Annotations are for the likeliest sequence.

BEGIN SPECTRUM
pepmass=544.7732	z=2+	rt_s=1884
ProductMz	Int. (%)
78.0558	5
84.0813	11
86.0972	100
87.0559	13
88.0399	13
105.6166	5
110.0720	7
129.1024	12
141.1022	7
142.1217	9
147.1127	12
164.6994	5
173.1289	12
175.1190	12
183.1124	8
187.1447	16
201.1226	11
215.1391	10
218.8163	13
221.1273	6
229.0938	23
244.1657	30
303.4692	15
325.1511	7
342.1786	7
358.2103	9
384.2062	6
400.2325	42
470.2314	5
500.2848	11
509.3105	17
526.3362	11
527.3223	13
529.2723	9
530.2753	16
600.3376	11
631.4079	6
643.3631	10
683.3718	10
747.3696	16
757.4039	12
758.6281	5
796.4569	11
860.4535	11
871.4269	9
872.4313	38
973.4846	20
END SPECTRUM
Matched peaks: 147.11 y1 +K, 244.17 y2 +P, 358.21 y3 +N, 600.34 y5 +EL, 747.37 y6 +M[Oxidation], 860.45 y7 +L, 229.09 b2 +NN, 342.18 b3 +L, 129.10 y1-H2O, 683.37 y6-CH4SO, 796.46 y7-CH4SO, 325.15 b3-NH3, 87.06 a1, 84.08 Imm-K-NH3, 86.10 Imm-L/I
Possible identities: {"NNLM[Oxidation]ELNPK": "99%"}
Mods: oxidation on M4 | Monoisotopic mass: 1087.5332 Da | Share of listed intensity explained: 42% | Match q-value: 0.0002 | Neutral mass: 1087.532 Da | Stretches of unproven order: E5-L6

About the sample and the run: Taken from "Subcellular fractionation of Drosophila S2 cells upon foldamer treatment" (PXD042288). Sample species: Drosophila melanogaster. Experimental condition: material: cultured cells; medium: Schneider's Drosophila medium; time: 48 h. The enzyme used for digestion was trypsin. Instrument: Q Exactive HF (fragmentation by HCD).